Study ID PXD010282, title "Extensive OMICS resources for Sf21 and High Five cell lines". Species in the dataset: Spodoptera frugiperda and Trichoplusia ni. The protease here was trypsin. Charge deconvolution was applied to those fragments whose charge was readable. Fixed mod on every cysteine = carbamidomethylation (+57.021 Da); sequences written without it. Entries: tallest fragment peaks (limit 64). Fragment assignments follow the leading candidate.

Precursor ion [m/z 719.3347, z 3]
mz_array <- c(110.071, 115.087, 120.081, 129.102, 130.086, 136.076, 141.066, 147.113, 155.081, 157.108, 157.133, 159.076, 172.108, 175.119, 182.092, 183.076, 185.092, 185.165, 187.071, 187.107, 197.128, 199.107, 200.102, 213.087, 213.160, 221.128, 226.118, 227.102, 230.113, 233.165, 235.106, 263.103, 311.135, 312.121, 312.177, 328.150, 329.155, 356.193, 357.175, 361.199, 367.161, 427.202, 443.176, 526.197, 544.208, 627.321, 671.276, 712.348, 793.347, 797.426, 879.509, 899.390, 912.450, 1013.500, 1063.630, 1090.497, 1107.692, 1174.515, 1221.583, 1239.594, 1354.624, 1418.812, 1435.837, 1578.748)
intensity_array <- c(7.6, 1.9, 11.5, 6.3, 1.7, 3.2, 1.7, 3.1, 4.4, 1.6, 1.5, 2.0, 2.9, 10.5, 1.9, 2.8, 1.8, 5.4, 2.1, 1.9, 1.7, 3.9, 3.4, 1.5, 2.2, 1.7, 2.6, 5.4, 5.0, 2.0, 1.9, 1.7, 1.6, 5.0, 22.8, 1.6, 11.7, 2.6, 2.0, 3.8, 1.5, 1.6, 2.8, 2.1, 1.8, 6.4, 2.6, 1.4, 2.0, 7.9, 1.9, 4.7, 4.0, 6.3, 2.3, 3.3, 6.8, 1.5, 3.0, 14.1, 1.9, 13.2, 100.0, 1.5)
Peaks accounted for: y1 +R (175.119), y2 +H (312.177), y3 +D (427.202), y5 +SL (627.321), y7 +GL (797.426), y8 +D (912.450), y9 +T (1013.500), y11 +PE (1239.594), y12 +D (1354.624), b2 +QA (200.102), y1-H2O (157.108), y11-H2O (1221.583), y14-NH3 (1578.748), b2-H2O (182.092), b2-NH3 (183.076), b3-H2O (311.135), b3-NH3 (312.121), b5-NH3 (544.208), b6-H2O (671.276), b8-H2O (899.390), a2 (172.108), internal-PET (328.150), internal-QLD (357.175), internal-DPET (443.176), immonium H (110.071)
Best hit: QAEMTQLDPETDGLSLDHR (confident)
Modifications: none | Chemical formula: C88H142N26O35S | Monoisotopic mass: 2154.9852 Da | Precursor error: -1.3 ppm | Matched intensity: 34% | Bond coverage: 10 of 18 | Measured neutral mass: 2154.982 Da | Residues the ladder does not order: Q1-A2, E3-L7, P9-E10, G13-L14, S15-L16